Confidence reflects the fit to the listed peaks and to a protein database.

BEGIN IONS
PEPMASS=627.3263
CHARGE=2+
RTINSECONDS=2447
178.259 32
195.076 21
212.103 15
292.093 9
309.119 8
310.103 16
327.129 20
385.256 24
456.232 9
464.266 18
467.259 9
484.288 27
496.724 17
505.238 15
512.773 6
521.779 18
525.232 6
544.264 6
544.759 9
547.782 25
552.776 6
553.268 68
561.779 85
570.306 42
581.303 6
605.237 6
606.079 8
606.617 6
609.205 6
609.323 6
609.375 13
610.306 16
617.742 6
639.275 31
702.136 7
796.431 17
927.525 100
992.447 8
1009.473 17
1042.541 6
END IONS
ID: NPDPSQKQNLL (99%)
Chemical formula: C53H88N16O19
Calculated monoisotopic mass: 1252.6412 Da
Precursor error: -2.5 ppm
Intensity explained: 71%
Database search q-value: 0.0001
Organism: Homo sapiens
Observed mass: 1252.638 Da
Labelled peaks:
mz,ion
927.525,y8
464.266,y8^2
521.779,y9^2
570.306,y10^2
212.103,b2
327.129,b3
639.275,b6
1009.473,b9
505.238,b9^2
561.779,b10^2
512.773,y9-H2O^2
195.076,b2-NH3
309.119,b3-H2O
310.103,b3-NH3
992.447,b9-NH3
496.724,b9-NH3^2
552.776,b10-H2O^2
553.268,b10-NH3^2
484.288,KQNL internal
525.232,PDPSQ internal

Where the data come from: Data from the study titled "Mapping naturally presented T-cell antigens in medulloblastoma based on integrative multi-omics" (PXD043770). Source organism: Homo sapiens. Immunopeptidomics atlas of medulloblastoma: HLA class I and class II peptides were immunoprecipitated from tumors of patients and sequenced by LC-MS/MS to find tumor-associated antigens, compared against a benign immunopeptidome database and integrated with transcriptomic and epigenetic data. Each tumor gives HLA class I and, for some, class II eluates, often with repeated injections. Sample conditions: material: brain tumor tissue; clinical group: medulloblastoma; extract: HLA class I immunoprecipitation (W6/32). No protease step here; the peptides were measured undigested. Acquired on Orbitrap Fusion Lumos with CID.